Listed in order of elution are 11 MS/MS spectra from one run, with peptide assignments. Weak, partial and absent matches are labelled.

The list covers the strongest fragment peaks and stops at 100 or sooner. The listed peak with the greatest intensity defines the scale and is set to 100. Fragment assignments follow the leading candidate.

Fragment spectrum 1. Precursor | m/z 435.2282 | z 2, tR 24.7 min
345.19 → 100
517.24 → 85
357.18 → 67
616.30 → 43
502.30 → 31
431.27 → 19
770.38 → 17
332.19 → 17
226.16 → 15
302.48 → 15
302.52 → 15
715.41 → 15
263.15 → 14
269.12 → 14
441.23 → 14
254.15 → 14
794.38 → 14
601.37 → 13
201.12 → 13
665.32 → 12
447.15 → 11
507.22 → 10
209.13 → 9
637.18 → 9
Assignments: 345.19 y3 +P[Oxidation]GR, 517.24 y5 +GD, 616.30 y6 +V, 357.18 y7++ +P, 770.38 y8 +G, 254.15 b3 +VGP, 226.16 a3
Proposed sequence: VGPVGDP[Oxidation]GR
Certainty: 70%
Other possibilities: none in contention

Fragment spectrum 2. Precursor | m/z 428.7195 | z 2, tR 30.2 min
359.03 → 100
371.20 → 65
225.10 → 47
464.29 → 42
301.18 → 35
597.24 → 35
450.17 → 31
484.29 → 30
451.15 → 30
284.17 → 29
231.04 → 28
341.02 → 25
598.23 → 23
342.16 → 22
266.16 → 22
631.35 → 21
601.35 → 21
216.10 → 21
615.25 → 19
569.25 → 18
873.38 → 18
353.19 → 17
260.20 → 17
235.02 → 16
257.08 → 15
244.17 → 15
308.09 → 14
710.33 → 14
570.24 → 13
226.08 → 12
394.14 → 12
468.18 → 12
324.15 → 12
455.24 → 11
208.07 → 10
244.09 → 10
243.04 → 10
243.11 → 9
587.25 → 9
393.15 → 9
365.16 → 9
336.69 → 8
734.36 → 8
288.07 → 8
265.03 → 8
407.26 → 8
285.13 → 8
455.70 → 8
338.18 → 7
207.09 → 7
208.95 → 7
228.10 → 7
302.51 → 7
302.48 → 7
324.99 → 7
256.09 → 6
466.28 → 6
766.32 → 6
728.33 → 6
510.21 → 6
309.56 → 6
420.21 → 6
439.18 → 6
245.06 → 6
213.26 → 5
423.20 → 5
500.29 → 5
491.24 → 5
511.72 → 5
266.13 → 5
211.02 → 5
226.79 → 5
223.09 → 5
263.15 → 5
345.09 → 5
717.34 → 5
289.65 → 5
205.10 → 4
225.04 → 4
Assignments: 260.20 y2 +LK, 407.26 y3 +F, 464.29 y4 +G, 601.35 y5 +H, 301.18 y5++, 336.69 y6++ +A, 371.20 y7++ +S[Dehydrated], 256.09 b3 +DS[Dehydrated]A, 393.15 b4 +H, 450.17 b5 +G, 597.24 b6 +F, 710.33 b7 +L, 228.10 a3, 365.16 a4, 569.25 a6, 420.21 p-NH3++, 342.16 HGF internal, 455.24 HGFL internal
Proposed sequence: DS[Dehydrated]AHGFLK
Certainty: 80%
Other possibilities: D[Dehydrated]SAHGFLK, 10%
The peaks do not settle the modification site.

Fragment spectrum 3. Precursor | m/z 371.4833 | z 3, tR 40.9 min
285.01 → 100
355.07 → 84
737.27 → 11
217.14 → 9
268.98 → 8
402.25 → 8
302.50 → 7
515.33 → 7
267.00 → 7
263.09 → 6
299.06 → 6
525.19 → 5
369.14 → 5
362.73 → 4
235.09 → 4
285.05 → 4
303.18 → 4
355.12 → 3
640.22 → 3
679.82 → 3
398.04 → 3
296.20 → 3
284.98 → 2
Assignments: 303.18 y2 +QR, 525.19 y3 +C[Cysteinyl], 640.22 y4 +D, 737.27 y5 +P, 369.14 y5++, 263.09 b2 +MM, 235.09 a2
Proposed sequence: MMIPDC[Cysteinyl]QR
Certainty: 40%
Other possibilities: none in contention

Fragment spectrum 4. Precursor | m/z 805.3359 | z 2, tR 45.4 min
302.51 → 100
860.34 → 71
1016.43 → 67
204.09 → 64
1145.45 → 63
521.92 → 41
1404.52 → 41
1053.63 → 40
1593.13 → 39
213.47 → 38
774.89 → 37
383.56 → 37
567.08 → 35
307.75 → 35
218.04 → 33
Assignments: 860.34 y6, 1016.43 y8 +GV, 1145.45 y9 +E
Proposed sequence: AETYEGVYQC[Cysteinyl]TAR
Certainty: 35%
Other possibilities: none in contention

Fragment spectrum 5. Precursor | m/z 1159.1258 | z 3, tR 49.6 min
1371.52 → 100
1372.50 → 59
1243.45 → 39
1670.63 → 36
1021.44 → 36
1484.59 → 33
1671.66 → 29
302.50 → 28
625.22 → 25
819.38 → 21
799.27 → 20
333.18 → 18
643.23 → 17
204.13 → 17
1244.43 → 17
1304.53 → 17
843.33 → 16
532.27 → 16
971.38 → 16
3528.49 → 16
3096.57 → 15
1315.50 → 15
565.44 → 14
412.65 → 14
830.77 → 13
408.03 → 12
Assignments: 204.13 y2 +GK, 333.18 y3 +E, 532.27 y5 +AQ, 819.38 y8 +EGT, 1021.44 y10 +SD, 1243.45 y11 +C[Cysteinyl], 1371.52 y13 +GA, 1484.59 y14 +I, 643.23 b8-H2O
Proposed sequence: EGGGDSSASSPTEEEQEQGEIGAC[Cysteinyl]SDEGTAQEGK
Certainty: 40%
Other possibilities: none in contention

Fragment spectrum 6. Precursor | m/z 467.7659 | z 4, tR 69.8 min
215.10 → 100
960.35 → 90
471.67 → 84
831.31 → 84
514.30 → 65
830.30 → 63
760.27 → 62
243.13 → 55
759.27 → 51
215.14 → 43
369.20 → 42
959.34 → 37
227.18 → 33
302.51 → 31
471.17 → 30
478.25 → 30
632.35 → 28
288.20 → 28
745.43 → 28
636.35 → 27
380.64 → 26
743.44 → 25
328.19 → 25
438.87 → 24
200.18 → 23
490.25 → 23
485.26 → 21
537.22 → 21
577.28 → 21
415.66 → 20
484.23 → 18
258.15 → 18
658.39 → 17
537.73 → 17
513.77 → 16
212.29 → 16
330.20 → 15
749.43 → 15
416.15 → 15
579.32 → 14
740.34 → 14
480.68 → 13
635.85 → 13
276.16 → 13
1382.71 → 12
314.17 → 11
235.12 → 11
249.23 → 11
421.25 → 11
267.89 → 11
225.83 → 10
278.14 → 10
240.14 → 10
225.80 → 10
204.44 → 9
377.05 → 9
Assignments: 288.20 y2 +LR, 514.30 y4 +PE, 743.44 y6 +TK, 579.32 y10++, 635.85 y11++ +L, 235.12 b2 +HP, 485.26 b4 +LH, 243.13 b4++, 478.25 b8++, 513.77 b9++ +A, 330.20 b3-H2O
Proposed sequence: HPLHLLEDAVTKPELR
Certainty: 99%
Other possibilities: none in contention

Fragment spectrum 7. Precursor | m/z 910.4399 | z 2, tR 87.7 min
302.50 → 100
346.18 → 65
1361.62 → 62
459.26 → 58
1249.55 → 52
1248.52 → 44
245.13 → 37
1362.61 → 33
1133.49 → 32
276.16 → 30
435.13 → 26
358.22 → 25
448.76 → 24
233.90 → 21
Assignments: 276.16 y2 +EK, 1133.49 y10, 1248.52 y11 +D, 1361.62 y12 +I, 346.18 b3 +TPF, 459.26 b4 +L, 245.13 PF internal
Proposed sequence: TPFLIDNDGNIENTEK
Certainty: 90%
Other possibilities: none in contention

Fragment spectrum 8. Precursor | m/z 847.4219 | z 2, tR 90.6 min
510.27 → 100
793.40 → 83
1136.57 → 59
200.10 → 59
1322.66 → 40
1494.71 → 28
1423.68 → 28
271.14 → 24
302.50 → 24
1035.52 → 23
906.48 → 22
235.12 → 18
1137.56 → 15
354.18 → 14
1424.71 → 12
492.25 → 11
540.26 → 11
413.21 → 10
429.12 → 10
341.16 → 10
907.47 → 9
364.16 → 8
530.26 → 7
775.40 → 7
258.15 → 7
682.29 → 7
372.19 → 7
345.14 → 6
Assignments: 413.21 y3 +HEK, 510.27 y4 +P, 793.40 y6 +PW, 906.48 y7 +L, 1035.52 y8 +E, 1136.57 y9 +T, 1322.66 y10 +W, 1423.68 y11 +T, 200.10 b2 +AQ, 271.14 b3 +A, 372.19 b4 +T, 258.15 y2-H2O, 492.25 y4-H2O, 354.18 b4-H2O, 540.26 b5-H2O, 235.12 PH internal, 364.16 PHE internal
Proposed sequence: AQATWTELPWPHEK
Certainty: 99%
Other possibilities: none in contention

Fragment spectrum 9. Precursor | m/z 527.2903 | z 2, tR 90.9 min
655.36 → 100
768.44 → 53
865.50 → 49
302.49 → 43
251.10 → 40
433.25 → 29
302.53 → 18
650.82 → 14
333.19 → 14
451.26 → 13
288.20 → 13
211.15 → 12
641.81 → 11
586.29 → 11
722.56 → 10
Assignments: 288.20 y2 +LR, 451.26 y3 +Y, 655.36 y5 +GF, 768.44 y6 +L, 865.50 y7 +P, 433.25 y7++, 211.15 PL internal
Proposed sequence: STPLGFYLR
Certainty: 99%
Other possibilities: none in contention

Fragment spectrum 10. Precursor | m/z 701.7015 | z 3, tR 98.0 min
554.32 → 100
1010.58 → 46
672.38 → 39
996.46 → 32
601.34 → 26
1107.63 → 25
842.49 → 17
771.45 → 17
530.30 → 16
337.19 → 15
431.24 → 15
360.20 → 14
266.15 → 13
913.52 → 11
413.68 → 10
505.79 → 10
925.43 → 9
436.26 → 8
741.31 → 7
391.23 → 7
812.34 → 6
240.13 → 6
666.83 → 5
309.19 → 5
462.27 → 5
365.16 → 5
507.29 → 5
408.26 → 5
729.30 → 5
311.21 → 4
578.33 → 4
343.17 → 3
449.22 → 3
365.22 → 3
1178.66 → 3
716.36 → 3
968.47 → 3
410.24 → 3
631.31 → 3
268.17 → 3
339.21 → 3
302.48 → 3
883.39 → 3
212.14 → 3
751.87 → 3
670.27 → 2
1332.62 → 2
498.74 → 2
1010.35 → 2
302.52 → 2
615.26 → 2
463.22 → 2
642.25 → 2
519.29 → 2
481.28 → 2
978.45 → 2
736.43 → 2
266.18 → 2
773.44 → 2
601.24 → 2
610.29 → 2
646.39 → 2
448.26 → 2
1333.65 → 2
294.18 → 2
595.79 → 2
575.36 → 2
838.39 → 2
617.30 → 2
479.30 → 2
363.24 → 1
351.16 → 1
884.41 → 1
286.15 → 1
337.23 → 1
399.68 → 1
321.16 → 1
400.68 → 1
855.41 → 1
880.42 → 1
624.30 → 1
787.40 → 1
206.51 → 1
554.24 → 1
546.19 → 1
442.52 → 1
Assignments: 360.20 y4, 431.24 y5 +A, 530.30 y6 +V, 601.34 y7 +A, 672.38 y8 +A, 771.45 y9 +V, 842.49 y10 +A, 913.52 y11 +A, 1010.58 y12 +P, 505.79 y12++, 1107.63 y13 +P, 554.32 y13++, 1178.66 y14 +A, 736.43 y17++ +PPV, 729.30 b7, 925.43 b9 +PV, 996.46 b10 +A, 286.15 y3-NH3, 343.17 y4-NH3, 978.45 b10-H2O, 968.47 a10, 240.13 PAA internal, 266.15 APP internal, 268.17 PVA internal, 294.18 PPV internal, 337.19 APPA internal, 339.21 PAAV internal, 365.22 PPVA internal, 391.23 PPPV internal, 410.24 PAAVA internal, 436.26 PPAAV internal, 462.27 PPPVA internal, 481.28 PAAVAA internal, 507.29 PPAAVA internal
Proposed sequence: LAAC[Cysteinyl]GPPPVAPPAAVAAVAGGAR
Certainty: 80%
Other possibilities: none in contention

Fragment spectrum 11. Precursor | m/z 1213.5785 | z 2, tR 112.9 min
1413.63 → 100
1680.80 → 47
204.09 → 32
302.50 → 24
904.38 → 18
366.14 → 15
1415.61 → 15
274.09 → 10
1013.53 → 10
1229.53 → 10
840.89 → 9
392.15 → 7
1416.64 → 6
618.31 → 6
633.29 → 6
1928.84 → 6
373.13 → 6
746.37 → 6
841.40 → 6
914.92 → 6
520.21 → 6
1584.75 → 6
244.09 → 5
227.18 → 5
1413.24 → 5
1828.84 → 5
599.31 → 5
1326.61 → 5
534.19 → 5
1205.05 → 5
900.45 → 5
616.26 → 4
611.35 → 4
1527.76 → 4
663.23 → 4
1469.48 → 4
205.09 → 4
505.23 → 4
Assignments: 534.19 y3 +C[Cysteinyl]HR, 663.23 y4 +E, 904.38 y7 +AAV, 1229.53 y10 +PLD, 1413.63 y12 +PS, 1680.80 y15 +PGI, 840.89 y15++, 227.18 b2 +LL, 599.31 b5 +QDE, 746.37 b6 +F, 900.45 b8 +PG, 1013.53 b9 +I, 1205.05 p-NH3++, 244.09 QD internal, 373.13 QDE internal, 392.15 DEF internal
Proposed sequence: LLQDEFPGIPSPLDAAVEC[Cysteinyl]HR
Certainty: 40%
Other possibilities: none in contention

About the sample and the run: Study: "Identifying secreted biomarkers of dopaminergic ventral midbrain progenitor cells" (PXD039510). Derived from Homo sapiens. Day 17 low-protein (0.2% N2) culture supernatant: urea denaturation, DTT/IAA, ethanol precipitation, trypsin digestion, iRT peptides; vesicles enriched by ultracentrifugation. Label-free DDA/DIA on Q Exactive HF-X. Sample details: method: label-free LC-MS/MS, Q Exactive HF-X. The digestion used trypsin. Ion dissociation was performed by HCD.